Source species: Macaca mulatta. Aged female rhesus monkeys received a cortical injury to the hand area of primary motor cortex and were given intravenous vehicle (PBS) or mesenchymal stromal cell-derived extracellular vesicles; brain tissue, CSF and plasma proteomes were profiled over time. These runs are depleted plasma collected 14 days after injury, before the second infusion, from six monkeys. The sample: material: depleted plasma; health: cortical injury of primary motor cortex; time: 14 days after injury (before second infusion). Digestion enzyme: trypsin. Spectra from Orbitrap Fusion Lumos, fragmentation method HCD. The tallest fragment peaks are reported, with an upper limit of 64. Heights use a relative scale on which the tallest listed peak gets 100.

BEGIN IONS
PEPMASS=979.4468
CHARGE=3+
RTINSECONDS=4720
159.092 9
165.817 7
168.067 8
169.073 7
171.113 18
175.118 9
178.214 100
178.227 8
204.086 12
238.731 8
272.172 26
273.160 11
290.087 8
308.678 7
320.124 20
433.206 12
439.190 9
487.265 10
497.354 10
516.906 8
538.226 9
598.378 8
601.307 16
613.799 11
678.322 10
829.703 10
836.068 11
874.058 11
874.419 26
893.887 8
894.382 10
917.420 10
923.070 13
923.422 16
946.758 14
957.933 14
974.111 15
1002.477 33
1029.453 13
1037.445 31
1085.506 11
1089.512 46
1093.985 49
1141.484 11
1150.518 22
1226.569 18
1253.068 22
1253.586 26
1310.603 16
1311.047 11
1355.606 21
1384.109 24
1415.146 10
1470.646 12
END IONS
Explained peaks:
  175.118 y1
  272.172 y2
  487.265 y4
  601.307 y5
  874.419 y7
  1002.477 y8
  1089.512 y9
  1226.569 y10
  613.799 y10 2+
  1355.606 y11
  678.322 y11 2+
  1470.646 y12
  1037.445 y17 2+
  1093.985 y18 2+
  1150.518 y19 2+
  171.113 b2
  433.206 b4
  320.124 FDG internal
Leading candidate: VAFDGFILC[+57.0215]KEGEDEHSQC[+57.0215]LNSQPR
Match probability: 0.99
PTMs: carbamidomethylation on C9 and carbamidomethylation on C19
Elemental formula: C124H190N36O43S2
Explained intensity: 44%
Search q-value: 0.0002
Protein's organism: Macaca mulatta
Precursor neutral mass: 2935.319 Da